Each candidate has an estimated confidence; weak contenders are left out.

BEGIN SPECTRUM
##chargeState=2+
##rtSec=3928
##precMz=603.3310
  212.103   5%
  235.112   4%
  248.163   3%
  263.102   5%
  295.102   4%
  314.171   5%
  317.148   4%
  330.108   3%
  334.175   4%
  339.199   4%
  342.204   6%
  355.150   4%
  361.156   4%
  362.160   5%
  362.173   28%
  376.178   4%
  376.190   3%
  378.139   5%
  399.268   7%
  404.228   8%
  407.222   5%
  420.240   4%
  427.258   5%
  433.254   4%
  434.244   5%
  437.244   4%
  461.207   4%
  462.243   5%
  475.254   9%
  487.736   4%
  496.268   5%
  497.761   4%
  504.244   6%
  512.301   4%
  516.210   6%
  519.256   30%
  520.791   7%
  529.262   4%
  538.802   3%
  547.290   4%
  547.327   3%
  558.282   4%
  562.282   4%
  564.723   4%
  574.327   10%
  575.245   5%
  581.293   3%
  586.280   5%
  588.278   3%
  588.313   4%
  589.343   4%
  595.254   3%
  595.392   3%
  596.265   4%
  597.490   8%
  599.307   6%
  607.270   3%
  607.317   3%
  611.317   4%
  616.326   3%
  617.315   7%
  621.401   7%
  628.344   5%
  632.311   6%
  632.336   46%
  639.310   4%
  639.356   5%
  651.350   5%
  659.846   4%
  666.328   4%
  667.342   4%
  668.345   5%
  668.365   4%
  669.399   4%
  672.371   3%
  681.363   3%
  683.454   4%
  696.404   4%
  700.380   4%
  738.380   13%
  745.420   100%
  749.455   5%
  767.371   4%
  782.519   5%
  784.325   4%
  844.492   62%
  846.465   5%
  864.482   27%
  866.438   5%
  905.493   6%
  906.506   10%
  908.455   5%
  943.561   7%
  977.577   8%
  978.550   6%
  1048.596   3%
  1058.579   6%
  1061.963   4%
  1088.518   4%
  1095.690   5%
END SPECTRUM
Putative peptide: FDVVLIDTAGR
Assignment confidence: 0.99
Alternative assignments: nothing close
Share of listed intensity explained: 45%
Backbone bonds with an ion: 7 of 10
Neutral mass: 1204.647 Da
Order taken from the database: T8-R11
Peak assignments:
235.112  a2
263.102  b2
314.171  int(DVV)
334.175  a3
342.204  int(LID)
362.173  b3
404.228  y4
427.258  int(DVVL)
519.256  y5
520.791  y10-H2O²⁺
574.327  b5
632.336  y6
669.399  b6-H2O
745.420  y7
844.492  y8
943.561  y9
1058.579  y10

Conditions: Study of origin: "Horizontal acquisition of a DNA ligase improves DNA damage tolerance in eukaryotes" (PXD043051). Source organism: Adineta vaga. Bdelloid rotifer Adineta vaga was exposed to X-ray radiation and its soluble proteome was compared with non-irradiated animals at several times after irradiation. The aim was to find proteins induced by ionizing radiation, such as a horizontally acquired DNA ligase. Sample details: material: whole animal soluble protein extract. Protease: trypsin. Measurements were performed with timsTOF Pro as the instrument.